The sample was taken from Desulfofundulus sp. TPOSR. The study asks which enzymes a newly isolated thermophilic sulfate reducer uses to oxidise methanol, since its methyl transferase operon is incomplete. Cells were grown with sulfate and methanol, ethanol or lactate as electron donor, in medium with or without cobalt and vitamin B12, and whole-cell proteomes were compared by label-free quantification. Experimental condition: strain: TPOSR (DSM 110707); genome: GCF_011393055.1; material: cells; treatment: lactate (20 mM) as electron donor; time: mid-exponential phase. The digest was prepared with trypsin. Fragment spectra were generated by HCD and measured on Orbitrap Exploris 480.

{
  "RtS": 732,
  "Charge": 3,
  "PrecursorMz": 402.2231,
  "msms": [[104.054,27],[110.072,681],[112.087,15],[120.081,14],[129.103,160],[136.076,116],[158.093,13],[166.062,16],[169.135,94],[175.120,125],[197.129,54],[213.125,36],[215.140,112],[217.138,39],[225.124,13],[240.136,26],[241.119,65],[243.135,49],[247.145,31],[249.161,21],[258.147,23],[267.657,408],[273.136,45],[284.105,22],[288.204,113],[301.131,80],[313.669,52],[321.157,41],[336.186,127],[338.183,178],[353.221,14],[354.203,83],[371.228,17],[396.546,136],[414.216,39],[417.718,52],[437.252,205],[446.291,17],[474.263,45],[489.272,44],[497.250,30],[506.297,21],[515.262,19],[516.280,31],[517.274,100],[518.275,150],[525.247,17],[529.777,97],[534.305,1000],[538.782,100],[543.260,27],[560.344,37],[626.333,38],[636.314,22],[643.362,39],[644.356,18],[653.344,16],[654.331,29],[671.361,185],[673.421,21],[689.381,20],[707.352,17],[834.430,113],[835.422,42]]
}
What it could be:
1. KEIYHPVYR: 99%
Calculated mass: 1203.6400 Da
Error: +6.2 ppm
Intensity explained: 74%
Residues whose order the peaks leave open: Y4-H5
Peak labels: 110.072 -> imm. H; 112.087 -> imm. R-NH3; 136.076 -> imm. Y; 158.093 -> y1-NH3; 169.135 -> int PV-CO; 175.120 -> y1; 197.129 -> int PV; 215.140 -> int EI-CO; 225.124 -> int EI-H2O; 240.136 -> b2-H2O; 241.119 -> b2-NH3; 243.135 -> int EI; 258.147 -> b2; 267.657 -> y4++; 273.136 -> int YH-CO; 301.131 -> int YH; 321.157 -> y2-NH3; 338.183 -> y2; 353.221 -> b3-H2O; 354.203 -> b3-NH3; 371.228 -> b3; 396.546 -> precursor-NH3+++; 414.216 -> int IYH; 417.718 -> y6++; 437.252 -> y3; 474.263 -> y7++; 497.250 -> int YHPV; 516.280 -> b4-H2O; 529.777 -> y8-H2O++; 534.305 -> y4; 538.782 -> y8++; 543.260 -> int EIYH; 653.344 -> b5-H2O; 654.331 -> b5-NH3; 834.430 -> y6